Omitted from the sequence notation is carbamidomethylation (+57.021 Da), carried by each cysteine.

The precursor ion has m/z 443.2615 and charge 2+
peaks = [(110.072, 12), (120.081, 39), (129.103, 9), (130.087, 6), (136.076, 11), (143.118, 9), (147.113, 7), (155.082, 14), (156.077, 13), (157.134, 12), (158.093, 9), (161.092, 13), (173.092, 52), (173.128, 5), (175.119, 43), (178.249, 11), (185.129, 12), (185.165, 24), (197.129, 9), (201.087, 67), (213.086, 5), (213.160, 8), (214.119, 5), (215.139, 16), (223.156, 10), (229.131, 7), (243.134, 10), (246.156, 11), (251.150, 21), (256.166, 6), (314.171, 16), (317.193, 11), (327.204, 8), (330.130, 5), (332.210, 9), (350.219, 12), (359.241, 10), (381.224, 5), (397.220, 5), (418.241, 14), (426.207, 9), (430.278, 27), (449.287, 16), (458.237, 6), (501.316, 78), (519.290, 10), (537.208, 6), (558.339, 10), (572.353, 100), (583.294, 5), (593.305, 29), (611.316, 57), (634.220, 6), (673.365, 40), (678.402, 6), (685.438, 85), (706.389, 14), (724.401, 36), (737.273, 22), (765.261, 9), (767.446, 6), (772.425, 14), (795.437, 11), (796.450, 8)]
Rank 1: AELAAALAR, 0.99
Chemical formula: C38H68N12O12
Mass error: +0.5 ppm
Share of listed intensity explained: 49%
Precursor neutral mass: 884.508 Da
Matched peaks: 157.134 [internal LA-CO], 158.093 [y1-NH3+], 173.092 [a2+], 175.119 [y1+], 185.129 [internal LA], 201.087 [b2+], 214.119 [internal AAA], 215.139 [internal EL-CO], 229.131 [y2-NH3+], 243.134 [internal EL], 246.156 [y2+], 256.166 [internal LAA], 314.171 [b3+], 327.204 [internal LAAA], 359.241 [y3+], 430.278 [y4+], 501.316 [y5+], 572.353 [y6+], 685.438 [y7+]
Further peaks fit a co-eluting peptide: HLVVLDETTAAR, charge 3, m/z 442.25; its peaks: 251.150 [b2+], 317.193 [y3+], 350.219 [b3+], 418.241 [y4+], 449.287 [b4+], 519.290 [y5+]

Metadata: Organism: Moorella thermoacetica ATCC 39073. Protein digestion was performed with trypsin. MS instrument: Orbitrap Fusion Lumos | fragmentation: HCD.